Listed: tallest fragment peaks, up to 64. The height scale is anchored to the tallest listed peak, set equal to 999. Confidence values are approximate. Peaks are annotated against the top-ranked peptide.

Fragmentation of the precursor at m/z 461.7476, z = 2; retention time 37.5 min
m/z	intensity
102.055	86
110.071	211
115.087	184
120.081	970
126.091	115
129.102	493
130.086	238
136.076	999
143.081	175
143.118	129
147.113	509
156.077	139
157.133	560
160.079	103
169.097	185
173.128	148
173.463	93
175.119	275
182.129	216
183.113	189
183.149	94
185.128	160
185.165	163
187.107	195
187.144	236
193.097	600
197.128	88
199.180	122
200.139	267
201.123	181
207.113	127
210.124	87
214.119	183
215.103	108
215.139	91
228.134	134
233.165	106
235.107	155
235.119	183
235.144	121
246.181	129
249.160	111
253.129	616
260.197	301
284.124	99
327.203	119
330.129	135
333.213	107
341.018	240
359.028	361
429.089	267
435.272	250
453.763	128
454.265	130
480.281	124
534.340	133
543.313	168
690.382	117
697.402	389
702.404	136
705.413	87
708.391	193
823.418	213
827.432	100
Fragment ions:
120.081 immonium F
129.102 y1-H2O
130.086 y1-NH3
147.113 y1
187.107 a2
215.103 b2
246.181 y2
330.129 b3
333.213 y3
480.281 y4
690.382 y6-H2O
708.391 y6
823.418 y7
Peptide matches:
#1 VDDIFSVK [0.99]
Matched intensity: 25%
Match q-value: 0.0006
Measured neutral mass: 921.481 Da
Order not shown by the fragments: none

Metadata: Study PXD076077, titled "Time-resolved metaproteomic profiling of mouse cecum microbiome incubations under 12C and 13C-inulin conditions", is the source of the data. Proteolysis was carried out with trypsin. Setup: Orbitrap Fusion, HCD.